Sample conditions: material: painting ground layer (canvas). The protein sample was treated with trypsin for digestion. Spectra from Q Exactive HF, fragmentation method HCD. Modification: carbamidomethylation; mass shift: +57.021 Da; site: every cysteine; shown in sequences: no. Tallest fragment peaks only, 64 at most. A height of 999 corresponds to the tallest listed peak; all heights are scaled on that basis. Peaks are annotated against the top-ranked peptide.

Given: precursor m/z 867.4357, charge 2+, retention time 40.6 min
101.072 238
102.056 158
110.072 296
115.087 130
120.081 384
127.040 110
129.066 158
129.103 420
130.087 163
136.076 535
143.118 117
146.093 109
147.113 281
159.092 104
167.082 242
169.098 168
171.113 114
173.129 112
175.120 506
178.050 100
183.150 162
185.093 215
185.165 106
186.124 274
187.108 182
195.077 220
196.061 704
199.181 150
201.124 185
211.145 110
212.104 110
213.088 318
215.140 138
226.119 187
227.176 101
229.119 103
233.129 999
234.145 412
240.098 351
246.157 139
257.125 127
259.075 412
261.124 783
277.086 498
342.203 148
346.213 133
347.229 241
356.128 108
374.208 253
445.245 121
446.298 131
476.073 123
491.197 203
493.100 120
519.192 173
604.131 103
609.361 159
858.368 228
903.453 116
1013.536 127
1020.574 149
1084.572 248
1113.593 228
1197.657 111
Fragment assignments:
mz,ion
147.11,y1 +K
234.15,y2 +S
347.23,y3 +I
446.30,y4 +V
609.36,y5 +Y
1013.54,y9
1084.57,y10 +A
1197.66,y11 +I
277.09,b2 +EM[Oxidation]
129.10,y1-18
130.09,y1-17
1020.57,y10-64
213.09,b2-64
259.08,b2-18
356.13,b3-18
519.19,b4-18
102.06,a1
374.21,internal PYI
445.25,internal PYIA
136.08,imm(Y)
ID: EM[Oxidation]PYIASM[Oxidation]GIYVISK
Certainty: confident
Modified residues: oxidation on M2 and oxidation on M8
Theoretical neutral mass: 1732.8416 Da
Precursor mass error: +8.8 ppm
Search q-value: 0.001
Neutral mass: 1732.857 Da